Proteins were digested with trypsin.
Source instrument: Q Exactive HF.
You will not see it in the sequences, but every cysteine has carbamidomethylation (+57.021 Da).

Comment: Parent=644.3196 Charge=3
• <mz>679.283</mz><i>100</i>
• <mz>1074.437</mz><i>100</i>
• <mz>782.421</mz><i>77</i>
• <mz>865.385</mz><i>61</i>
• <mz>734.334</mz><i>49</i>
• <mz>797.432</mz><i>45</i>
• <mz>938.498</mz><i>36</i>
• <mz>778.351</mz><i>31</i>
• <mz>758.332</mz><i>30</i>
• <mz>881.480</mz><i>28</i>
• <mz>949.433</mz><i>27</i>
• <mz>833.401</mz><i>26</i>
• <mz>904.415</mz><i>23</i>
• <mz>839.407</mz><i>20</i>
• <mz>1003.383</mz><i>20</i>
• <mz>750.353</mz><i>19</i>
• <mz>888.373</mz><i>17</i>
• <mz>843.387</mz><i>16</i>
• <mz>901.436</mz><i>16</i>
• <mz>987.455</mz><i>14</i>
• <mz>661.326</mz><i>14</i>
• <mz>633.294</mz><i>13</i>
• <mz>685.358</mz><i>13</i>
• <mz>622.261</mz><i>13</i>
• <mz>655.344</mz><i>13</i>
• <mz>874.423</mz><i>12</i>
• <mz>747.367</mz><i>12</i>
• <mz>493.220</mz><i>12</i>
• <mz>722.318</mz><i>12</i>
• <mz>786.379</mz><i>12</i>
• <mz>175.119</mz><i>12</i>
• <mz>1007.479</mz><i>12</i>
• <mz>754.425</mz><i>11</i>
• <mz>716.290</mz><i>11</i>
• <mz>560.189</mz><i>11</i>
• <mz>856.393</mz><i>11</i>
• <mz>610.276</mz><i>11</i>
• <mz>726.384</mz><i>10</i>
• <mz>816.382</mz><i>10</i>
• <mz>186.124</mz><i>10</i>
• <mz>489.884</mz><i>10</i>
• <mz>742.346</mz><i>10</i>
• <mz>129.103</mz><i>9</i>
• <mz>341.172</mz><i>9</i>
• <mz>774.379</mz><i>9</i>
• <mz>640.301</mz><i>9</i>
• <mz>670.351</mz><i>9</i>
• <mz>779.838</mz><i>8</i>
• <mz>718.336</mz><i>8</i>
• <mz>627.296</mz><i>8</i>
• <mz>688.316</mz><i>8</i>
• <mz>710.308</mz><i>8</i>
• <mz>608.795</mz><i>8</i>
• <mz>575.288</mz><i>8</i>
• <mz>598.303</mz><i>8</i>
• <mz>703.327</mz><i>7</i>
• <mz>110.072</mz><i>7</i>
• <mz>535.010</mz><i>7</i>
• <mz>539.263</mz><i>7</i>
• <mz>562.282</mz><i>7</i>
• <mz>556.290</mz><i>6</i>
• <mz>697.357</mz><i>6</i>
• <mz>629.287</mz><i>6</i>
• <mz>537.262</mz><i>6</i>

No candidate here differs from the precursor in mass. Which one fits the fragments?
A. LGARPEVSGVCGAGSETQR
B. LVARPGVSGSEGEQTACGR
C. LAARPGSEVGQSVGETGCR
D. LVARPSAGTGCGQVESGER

Option C: LAARPGSEVGQSVGETGCR.

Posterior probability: 99%
What each peak is: 175.119 y(1) +R, 493.220 y(4) +TGC, 622.261 y(5) +E, 679.283 y(6) +G, 778.351 y(7) +V, 865.385 y(8) +S, 782.421 b(8), 881.480 b(9) +V, 938.498 b(10) +G, 655.344 b(14)++, 754.425 a(8)